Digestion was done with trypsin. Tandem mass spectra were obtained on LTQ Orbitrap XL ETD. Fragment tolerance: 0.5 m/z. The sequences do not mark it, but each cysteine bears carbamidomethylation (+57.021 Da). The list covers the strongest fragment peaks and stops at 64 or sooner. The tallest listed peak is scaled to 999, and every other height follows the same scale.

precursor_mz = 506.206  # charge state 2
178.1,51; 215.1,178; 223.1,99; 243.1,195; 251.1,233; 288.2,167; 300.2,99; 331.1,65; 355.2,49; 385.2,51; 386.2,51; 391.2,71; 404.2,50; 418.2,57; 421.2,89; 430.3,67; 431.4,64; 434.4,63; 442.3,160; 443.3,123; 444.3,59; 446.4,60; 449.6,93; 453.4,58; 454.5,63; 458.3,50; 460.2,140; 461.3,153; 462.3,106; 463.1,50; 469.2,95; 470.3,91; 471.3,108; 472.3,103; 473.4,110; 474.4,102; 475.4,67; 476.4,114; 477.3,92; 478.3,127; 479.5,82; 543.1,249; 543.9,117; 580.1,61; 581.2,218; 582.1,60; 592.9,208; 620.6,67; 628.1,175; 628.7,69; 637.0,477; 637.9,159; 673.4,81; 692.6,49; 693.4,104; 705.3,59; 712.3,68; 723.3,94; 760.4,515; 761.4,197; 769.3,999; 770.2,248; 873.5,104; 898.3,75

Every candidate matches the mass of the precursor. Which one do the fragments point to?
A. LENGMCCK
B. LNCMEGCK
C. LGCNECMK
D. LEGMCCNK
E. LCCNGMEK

D
b and y ions matched to peaks: 6 for A, 3 for B, 4 for C, 10 for D and 3 for E.

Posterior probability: 0.98
Peak annotations: 421.2: y3, 581.2: y4, 712.3: y5, 769.3: y6, 385.2: y6(2+), 898.3: y7, 243.1: b2, 300.2: b3, 404.2: y3-NH3, 215.1: a2, 582.1: y4+i, 770.2: y6+i